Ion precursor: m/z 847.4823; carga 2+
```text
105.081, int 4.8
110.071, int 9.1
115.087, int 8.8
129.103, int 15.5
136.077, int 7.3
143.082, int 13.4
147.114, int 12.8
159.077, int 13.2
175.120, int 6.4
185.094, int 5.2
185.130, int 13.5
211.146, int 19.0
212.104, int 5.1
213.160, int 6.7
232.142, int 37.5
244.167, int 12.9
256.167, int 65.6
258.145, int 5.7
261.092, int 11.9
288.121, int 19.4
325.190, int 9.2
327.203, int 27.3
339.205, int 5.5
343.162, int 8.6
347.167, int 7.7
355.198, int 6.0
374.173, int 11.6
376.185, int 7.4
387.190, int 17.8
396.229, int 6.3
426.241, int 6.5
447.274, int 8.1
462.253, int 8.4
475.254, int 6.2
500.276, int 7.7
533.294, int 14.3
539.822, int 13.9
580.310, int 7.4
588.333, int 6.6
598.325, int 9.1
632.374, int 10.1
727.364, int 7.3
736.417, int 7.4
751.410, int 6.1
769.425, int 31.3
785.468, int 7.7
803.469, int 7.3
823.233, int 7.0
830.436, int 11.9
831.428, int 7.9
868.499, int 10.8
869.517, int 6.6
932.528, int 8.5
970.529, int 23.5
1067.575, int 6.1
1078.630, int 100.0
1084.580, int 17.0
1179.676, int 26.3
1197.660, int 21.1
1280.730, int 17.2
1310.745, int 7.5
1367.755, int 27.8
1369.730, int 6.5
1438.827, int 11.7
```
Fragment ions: 110.071 -> H immonium, 115.087 -> a2, 129.103 -> y1-H2O, 143.082 -> b2, 147.114 -> y1, 159.077 -> internal-AS, 185.130 -> internal-AL, 211.146 -> internal-PL, 213.160 -> internal-LV, 256.167 -> b3, 258.145 -> y2-H2O, 327.203 -> b4, 387.190 -> internal-STTP, 396.229 -> b5-H2O, 426.241 -> y8-NH3++, 447.274 -> internal-PLVH, 462.253 -> y4, 533.294 -> y5, 539.822 -> y10++, 598.325 -> b7-H2O, 632.374 -> y6, 751.410 -> y7-H2O, 769.425 -> y7, 868.499 -> y8, 1078.630 -> y10, 1179.676 -> y11, 1280.730 -> y12, 1367.755 -> y13
Proposed peptides: {"AALASTTPLVHVASVEK": 0.99}
Chemical formula: C75H128N20O24
Theoretical neutral mass: 1692.9410 Da
Matched intensity: 59%
Protein match: Cytochrome c peroxidase, mitochondrial (CCP1, P00431)
Location: 63-79
Protein's organism: Saccharomyces cerevisiae
Cleavage: one end was not made by the enzyme
Residues the ladder does not order: P8-L9, S14-E16

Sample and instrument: Taxonomy: Saccharomyces cerevisiae. Sample details: material: mitochondria; genotype: fmp40 deletion; method: Orbitrap Exploris 480, DDA positive mode. Proteins were subjected to digestion with trypsin. Fragmentation type: HCD.